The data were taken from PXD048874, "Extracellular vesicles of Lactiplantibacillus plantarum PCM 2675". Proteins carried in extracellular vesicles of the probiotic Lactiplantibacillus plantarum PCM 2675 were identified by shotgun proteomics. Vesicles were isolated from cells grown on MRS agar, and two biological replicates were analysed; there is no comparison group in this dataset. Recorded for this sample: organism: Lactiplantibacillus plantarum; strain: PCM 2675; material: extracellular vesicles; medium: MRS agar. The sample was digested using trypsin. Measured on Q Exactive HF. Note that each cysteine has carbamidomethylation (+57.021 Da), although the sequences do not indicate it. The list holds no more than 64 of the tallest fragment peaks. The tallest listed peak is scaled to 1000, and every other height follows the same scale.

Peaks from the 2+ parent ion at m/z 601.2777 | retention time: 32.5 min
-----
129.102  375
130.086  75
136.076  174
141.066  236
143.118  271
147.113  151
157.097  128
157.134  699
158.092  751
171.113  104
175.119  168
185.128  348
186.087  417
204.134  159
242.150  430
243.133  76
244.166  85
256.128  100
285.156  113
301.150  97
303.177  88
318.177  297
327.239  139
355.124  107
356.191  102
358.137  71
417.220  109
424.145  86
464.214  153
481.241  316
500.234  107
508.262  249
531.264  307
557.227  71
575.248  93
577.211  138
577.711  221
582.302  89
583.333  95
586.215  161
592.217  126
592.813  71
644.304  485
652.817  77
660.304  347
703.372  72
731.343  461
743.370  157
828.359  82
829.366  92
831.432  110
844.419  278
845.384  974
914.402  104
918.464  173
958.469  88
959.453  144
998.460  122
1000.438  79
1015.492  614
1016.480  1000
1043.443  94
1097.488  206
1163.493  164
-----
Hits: {"NAGDTVYYNGK": 0.99}
Chemical formula: C52H76N14O19 | Monoisotopic mass: 1200.5411 Da | Matched intensity: 30% | Observed mass: 1200.541 Da | Peptide ends: one end was not made by the enzyme
Ions assigned:
129.10 y1-H2O
130.09 y1-NH3
136.08 imm. Y
147.11 y1
158.09 a2
186.09 b2
204.13 y2
301.15 y3-NH3
318.18 y3
358.14 b4
464.21 y4-NH3
481.24 y4
644.30 y5
743.37 y6
844.42 y7
959.45 y8
998.46 y9-H2O